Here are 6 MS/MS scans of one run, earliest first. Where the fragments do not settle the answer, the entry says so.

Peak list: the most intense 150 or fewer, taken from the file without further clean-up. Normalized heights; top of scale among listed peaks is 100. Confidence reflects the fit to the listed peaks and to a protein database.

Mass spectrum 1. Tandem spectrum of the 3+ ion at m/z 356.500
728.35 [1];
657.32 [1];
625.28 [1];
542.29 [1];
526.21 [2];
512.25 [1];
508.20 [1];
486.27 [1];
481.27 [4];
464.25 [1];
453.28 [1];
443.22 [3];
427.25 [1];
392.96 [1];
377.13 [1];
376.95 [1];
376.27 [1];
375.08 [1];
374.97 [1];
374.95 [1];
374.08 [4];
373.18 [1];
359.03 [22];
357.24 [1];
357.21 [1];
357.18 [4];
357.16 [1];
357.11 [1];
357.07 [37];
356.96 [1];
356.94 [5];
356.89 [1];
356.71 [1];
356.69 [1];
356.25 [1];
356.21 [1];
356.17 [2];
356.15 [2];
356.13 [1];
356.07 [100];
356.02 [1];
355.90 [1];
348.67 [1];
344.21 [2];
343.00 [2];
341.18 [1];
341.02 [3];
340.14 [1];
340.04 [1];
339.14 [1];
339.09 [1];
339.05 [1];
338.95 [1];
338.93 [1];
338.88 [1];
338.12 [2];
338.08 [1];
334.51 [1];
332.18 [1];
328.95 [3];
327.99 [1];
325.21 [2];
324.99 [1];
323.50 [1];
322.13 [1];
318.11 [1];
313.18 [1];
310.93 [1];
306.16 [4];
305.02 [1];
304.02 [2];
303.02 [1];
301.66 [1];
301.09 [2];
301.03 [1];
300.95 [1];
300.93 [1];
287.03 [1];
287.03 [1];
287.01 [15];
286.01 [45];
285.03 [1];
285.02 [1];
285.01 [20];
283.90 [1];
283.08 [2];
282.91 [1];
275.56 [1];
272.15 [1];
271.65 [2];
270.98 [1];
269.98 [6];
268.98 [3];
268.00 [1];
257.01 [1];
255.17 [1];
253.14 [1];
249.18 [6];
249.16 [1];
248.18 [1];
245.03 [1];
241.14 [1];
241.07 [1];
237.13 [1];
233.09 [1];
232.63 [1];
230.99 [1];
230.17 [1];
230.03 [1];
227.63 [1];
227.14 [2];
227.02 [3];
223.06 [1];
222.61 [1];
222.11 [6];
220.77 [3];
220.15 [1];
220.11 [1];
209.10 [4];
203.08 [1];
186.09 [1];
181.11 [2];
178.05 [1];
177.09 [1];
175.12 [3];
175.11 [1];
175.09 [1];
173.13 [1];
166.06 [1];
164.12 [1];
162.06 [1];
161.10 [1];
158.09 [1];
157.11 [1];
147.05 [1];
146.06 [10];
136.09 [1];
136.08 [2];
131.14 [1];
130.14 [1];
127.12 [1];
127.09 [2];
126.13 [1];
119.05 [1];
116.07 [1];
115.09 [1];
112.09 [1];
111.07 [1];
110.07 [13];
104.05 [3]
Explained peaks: 104.05 imm. M, 110.07 imm. H, 111.07 imm. H 13C, 112.09 imm. R-NH3, 126.13 tag reporter, 127.12 tag reporter, 130.14 tag reporter, 131.14 tag reporter, 157.11 y(1)-H2O, 158.09 y(1)-NH3, 175.12 y(1), 181.11 a(2), 209.10 b(2), 222.11 y(3)++, 222.61 y(3)++ 13C, 271.65 y(4)++, 272.15 y(4)++ 13C, 306.16 y(2), 322.13 b(3)-H2O, 340.14 b(3), 443.22 y(3), 508.20 b(5)-H2O, 526.21 b(5), 542.29 y(4), 625.28 b(6), 657.32 y(5), 728.35 y(6)
Interpretation: HAMADVHMR [90%]
Theoretical neutral mass: 1066.4801 Da
Residues the ladder does not order: H1-A2

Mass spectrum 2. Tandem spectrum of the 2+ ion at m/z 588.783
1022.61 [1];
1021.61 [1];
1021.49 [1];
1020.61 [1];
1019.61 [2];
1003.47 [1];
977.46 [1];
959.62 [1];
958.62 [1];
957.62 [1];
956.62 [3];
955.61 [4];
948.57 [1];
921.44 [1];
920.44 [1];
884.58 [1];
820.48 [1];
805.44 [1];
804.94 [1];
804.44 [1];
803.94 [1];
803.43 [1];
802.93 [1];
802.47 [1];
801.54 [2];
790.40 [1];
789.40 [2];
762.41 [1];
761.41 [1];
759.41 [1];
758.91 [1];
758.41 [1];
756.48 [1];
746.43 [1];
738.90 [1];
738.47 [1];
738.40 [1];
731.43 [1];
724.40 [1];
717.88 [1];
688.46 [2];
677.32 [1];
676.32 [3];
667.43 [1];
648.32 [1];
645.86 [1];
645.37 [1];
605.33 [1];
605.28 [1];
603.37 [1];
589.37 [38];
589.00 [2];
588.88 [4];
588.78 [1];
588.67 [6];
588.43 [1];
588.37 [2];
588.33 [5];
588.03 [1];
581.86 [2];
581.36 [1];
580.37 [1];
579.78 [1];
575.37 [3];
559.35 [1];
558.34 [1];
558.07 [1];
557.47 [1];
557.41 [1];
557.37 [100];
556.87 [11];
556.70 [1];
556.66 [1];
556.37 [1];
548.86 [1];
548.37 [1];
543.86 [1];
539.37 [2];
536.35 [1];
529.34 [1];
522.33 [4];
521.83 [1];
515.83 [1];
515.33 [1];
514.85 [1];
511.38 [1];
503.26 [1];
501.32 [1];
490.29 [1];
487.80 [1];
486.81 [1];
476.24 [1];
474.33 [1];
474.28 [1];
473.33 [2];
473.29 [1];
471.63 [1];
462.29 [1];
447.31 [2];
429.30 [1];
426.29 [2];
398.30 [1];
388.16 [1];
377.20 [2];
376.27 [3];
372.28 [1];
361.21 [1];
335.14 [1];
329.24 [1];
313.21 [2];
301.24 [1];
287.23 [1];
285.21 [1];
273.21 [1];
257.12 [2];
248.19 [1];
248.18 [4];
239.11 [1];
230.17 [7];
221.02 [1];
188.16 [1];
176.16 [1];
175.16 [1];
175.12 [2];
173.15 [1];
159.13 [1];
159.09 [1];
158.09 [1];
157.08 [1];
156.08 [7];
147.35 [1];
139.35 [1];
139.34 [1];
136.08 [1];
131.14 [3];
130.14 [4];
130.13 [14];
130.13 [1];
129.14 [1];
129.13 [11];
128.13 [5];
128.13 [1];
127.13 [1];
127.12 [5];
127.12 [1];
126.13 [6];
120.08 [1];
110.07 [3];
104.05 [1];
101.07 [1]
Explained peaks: 104.05 imm. M, 110.07 imm. H, 126.13 tag reporter, 127.12 tag reporter, 127.12 tag reporter, 127.13 tag reporter, 128.13 tag reporter, 128.13 tag reporter, 129.13 tag reporter, 129.14 tag reporter, 130.13 tag reporter, 130.13 tag reporter, 130.14 tag reporter, 131.14 tag reporter, 156.08 y(1), 157.08 y(1) 13C, 230.17 cleaved tag, 239.11 y(2)-H2O, 257.12 y(2), 361.21 b(1), 388.16 y(3), 476.24 b(2), 579.78 precursor-H2O++, 588.78 precursor++, 605.28 b(3), 648.32 a(4), 676.32 b(4), 677.32 b(4) 13C, 761.41 a(5), 762.41 a(5) 13C, 789.40 b(5), 790.40 b(5) 13C, 920.44 b(6), 921.44 b(6) 13C, 1003.47 b(7)-H2O, 1021.49 b(7)
Interpretation: (tmt)-MDEAIMTH [80%]

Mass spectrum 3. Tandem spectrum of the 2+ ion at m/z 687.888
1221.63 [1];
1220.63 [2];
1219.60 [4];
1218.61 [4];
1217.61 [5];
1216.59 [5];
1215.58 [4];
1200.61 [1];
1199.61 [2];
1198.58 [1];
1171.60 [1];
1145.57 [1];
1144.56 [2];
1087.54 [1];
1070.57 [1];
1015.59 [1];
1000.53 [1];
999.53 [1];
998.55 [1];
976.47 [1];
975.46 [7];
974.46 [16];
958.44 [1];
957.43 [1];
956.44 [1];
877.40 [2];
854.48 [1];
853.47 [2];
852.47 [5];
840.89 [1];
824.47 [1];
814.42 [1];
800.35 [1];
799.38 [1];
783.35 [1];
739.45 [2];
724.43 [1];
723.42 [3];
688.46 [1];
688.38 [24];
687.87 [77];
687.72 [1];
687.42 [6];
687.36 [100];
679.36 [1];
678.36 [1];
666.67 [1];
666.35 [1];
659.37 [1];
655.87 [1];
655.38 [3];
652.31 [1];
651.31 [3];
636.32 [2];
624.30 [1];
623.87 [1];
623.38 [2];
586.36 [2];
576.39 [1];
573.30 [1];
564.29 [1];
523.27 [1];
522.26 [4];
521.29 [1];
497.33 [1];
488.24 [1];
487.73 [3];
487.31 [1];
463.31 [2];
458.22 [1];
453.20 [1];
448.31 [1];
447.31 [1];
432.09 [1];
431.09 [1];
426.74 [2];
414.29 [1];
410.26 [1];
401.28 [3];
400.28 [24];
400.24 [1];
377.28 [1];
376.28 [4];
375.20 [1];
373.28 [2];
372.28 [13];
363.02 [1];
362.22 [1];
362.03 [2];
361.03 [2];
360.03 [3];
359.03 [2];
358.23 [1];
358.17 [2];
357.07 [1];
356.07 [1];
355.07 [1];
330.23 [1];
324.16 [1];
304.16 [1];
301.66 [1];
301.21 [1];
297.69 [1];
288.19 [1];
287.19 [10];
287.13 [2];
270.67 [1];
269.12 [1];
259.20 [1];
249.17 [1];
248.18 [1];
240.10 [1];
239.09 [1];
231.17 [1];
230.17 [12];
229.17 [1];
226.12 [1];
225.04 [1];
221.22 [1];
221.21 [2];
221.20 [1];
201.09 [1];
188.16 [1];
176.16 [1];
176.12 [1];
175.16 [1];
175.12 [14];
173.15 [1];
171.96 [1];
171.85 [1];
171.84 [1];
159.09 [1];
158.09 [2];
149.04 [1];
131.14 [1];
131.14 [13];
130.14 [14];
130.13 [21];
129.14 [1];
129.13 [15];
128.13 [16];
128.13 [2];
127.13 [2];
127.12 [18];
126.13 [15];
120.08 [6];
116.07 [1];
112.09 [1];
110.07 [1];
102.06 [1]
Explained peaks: 126.13 tag reporter, 127.12 tag reporter, 127.13 tag reporter, 128.13 tag reporter, 128.13 tag reporter, 129.13 tag reporter, 129.14 tag reporter, 130.13 tag reporter, 130.14 tag reporter, 131.14 tag reporter, 131.14 tag reporter, 230.17 cleaved tag, 231.17 cleaved tag 13C, 259.20 a(1), 287.19 b(1), 288.19 b(1) 13C, 330.23 a(2), 358.23 b(2), 376.28 y(1), 377.28 y(1) 13C, 463.31 y(2), 521.29 b(3), 576.39 y(3), 636.32 b(4), 739.45 y(4), 799.38 b(5), 854.48 y(5), 999.53 y(6)-H2O, 1000.53 y(6)-H2O 13C, 1070.57 y(7)-H2O
Interpretation: (tmt)-GAYDYLSK(tmt) [85%]
Theoretical neutral mass: 1373.7597 Da
Residues the ladder does not order: none

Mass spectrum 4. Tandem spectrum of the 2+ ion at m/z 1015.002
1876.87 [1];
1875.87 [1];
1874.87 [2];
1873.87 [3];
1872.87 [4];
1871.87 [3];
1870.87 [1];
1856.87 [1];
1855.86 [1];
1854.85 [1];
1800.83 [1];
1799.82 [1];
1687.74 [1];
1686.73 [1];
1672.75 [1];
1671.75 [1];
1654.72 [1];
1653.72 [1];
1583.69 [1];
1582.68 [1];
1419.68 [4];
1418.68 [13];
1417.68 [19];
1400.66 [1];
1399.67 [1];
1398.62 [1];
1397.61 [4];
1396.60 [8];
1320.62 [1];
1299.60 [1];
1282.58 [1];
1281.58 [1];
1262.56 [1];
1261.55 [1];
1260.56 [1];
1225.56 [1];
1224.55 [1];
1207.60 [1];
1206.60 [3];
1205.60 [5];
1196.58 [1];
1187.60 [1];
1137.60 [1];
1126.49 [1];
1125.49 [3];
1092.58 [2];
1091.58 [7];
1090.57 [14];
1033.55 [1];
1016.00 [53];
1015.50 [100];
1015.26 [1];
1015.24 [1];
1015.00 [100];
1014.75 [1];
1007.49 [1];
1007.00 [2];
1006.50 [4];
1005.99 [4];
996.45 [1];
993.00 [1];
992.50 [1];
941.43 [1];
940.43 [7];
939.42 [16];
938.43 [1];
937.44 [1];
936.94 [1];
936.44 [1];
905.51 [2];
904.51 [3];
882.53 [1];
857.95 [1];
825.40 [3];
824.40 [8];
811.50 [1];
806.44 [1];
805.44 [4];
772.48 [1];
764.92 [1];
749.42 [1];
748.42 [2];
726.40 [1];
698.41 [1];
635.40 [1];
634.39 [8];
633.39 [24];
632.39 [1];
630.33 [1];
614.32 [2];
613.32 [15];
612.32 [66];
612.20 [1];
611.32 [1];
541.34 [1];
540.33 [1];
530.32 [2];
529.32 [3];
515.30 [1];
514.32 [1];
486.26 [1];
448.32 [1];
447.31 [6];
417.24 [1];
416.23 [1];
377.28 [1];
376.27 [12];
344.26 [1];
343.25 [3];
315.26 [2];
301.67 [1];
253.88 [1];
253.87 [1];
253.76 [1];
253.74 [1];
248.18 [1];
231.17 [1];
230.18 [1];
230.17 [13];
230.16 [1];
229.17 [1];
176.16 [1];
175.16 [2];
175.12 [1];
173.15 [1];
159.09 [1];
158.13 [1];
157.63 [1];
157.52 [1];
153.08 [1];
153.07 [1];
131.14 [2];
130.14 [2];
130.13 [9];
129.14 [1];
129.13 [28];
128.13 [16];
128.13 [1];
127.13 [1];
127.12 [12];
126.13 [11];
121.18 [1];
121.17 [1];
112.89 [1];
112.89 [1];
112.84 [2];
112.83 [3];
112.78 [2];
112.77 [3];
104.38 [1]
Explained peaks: 126.13 tag reporter, 127.12 tag reporter, 127.13 tag reporter, 128.13 tag reporter, 128.13 tag reporter, 129.13 tag reporter, 129.14 tag reporter, 130.13 tag reporter, 130.14 tag reporter, 131.14 tag reporter, 159.09 imm. W, 230.17 cleaved tag, 231.17 cleaved tag 13C, 315.26 a(1), 343.25 b(1), 344.26 b(1) 13C, 376.27 y(1), 377.28 y(1) 13C, 447.31 y(2), 448.32 y(2) 13C, 515.30 b(3), 612.32 b(4), 613.32 b(4) 13C, 614.32 b(4) 13C2, 633.39 y(3), 634.39 y(3) 13C, 635.40 y(3) 13C2, 748.42 y(4), 749.42 y(4) 13C, 805.44 y(5), 806.44 y(5) 13C, 824.40 b(6), 825.40 b(6) 13C, 904.51 y(6), 905.51 y(6) 13C, 939.42 b(7), 940.43 b(7) 13C, 941.43 b(7) 13C2, 996.45 b(8), 1005.99 precursor-H2O++, 1006.50 precursor-H2O++ 13C, 1007.00 precursor-H2O++ 13C2, 1015.00 precursor++, 1015.50 precursor++ 13C, 1016.00 precursor++ 13C2, 1033.55 y(7), 1090.57 y(8), 1091.58 y(8) 13C, 1092.58 y(8) 13C2, 1125.49 b(9), 1126.49 b(9) 13C, 1187.60 y(9)-H2O, 1205.60 y(9), 1206.60 y(9) 13C, 1207.60 y(9) 13C2, 1224.55 b(10), 1225.56 b(10) 13C, 1281.58 b(11), 1282.58 b(11) 13C, 1320.62 y(10), 1396.60 b(12), 1397.61 b(12) 13C, 1398.62 b(12) 13C2, 1399.67 y(11)-H2O, 1400.66 y(11)-H2O 13C, 1417.68 y(11), 1418.68 y(11) 13C, 1419.68 y(11) 13C2, 1582.68 b(13), 1583.69 b(13) 13C, 1653.72 b(14), 1654.72 b(14) 13C, 1686.73 y(14), 1687.74 y(14) 13C
Interpretation: (tmt)-IDGD(-h2o)PDDGEVGDWAK(tmt) [85%]
Theoretical neutral mass: 2027.9842 Da
Residues the ladder does not order: D2-G3

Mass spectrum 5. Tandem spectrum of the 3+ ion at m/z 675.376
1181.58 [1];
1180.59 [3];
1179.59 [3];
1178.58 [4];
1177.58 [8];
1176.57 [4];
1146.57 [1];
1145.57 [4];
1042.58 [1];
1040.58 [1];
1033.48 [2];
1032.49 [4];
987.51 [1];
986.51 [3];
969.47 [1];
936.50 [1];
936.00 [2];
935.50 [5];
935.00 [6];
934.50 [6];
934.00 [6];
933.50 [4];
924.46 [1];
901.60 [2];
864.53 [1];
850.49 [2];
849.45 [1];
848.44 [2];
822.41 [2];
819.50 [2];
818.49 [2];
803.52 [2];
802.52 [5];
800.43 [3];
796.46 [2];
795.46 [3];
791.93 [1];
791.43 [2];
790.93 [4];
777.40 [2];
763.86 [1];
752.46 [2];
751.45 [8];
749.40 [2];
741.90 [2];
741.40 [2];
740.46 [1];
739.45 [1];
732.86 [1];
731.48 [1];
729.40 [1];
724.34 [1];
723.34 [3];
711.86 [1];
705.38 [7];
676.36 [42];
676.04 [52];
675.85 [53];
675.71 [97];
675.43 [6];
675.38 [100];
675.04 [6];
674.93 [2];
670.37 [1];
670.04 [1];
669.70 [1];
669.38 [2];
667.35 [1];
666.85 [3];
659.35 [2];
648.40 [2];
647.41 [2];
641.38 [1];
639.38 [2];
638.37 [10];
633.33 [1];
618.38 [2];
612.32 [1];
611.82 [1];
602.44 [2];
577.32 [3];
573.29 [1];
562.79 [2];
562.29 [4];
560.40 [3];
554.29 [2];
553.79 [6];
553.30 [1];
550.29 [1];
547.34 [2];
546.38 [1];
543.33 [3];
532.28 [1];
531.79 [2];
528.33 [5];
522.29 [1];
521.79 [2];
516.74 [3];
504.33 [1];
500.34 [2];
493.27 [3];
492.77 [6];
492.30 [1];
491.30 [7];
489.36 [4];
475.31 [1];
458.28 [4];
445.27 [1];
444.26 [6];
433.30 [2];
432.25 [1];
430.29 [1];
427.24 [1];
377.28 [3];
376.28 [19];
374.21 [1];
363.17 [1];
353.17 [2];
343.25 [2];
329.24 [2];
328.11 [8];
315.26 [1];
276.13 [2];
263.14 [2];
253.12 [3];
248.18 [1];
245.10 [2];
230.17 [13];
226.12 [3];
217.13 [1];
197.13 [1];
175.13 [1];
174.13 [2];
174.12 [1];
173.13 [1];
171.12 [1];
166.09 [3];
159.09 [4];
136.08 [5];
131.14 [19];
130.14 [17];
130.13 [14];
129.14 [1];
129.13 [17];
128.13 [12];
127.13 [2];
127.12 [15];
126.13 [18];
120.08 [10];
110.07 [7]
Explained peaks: 126.13 tag reporter, 127.12 tag reporter, 127.13 tag reporter, 128.13 tag reporter, 129.13 tag reporter, 129.14 tag reporter, 130.13 tag reporter, 130.14 tag reporter, 131.14 tag reporter, 230.17 cleaved tag, 329.24 b(1), 376.28 y(1), 377.28 y(1) 13C, 444.26 b(2), 445.27 b(2) 13C, 489.36 y(2), 543.33 b(3), 550.29 y(7)++, 560.40 y(3), 669.38 precursor-H2O+++, 675.38 precursor+++, 675.71 precursor+++ 13C, 676.04 precursor+++ 13C2, 739.45 b(5), 741.40 y(11)++, 741.90 y(11)++ 13C, 790.93 y(12)++, 791.43 y(12)++ 13C, 791.93 y(12)++ 13C2, 802.52 y(5), 803.52 y(5) 13C, 848.44 y(13)++
Interpretation: (tmt)-VDVPVVSDC(cam)LEALK(tmt) with a sodium ion in place of a proton (+21.982 Da) (unlocalised) [90%]

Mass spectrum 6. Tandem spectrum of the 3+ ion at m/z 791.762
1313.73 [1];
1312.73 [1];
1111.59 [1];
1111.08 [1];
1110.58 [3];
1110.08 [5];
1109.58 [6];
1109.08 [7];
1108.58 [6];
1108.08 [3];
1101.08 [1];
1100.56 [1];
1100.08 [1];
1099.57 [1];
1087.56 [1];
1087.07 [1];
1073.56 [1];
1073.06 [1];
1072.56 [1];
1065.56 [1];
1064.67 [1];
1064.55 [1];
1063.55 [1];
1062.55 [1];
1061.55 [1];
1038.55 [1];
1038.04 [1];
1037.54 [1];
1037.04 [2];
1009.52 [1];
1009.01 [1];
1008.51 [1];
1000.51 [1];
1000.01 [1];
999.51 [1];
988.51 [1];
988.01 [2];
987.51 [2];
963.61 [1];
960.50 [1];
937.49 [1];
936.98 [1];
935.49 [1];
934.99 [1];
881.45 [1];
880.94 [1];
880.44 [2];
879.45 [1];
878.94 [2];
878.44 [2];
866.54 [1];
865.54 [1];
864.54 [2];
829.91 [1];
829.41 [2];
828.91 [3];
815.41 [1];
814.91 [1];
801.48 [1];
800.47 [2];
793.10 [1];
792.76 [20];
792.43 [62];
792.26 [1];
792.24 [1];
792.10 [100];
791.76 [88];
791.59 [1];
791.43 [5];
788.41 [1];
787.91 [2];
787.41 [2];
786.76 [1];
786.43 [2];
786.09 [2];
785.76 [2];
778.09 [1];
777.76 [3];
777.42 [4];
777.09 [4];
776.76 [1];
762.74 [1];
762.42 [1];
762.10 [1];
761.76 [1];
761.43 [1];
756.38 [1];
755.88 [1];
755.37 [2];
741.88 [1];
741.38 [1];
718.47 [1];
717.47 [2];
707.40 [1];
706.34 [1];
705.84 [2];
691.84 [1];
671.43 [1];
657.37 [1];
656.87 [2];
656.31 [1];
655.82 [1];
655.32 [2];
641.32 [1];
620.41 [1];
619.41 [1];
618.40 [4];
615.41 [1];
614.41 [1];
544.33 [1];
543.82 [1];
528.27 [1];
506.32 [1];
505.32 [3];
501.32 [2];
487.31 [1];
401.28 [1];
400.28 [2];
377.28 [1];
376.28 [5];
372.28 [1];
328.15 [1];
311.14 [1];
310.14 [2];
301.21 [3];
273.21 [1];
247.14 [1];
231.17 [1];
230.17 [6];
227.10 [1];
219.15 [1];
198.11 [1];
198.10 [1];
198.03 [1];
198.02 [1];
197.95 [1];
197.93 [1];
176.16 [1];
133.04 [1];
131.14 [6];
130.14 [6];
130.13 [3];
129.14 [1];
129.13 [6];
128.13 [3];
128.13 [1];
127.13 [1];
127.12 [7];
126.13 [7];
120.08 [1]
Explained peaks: none
Interpretation: none found

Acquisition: This sample is of Oceanidesulfovibrio marinus origin. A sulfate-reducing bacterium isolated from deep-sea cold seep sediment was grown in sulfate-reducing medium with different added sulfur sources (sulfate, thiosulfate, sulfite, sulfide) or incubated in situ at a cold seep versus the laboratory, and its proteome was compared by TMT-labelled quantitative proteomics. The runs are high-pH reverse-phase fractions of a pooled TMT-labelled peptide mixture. Sample details: run type: fraction series; strain: CS1; material: cells. Digest: trypsin. MS instrument: Q Exactive Plus | fragmentation: HCD.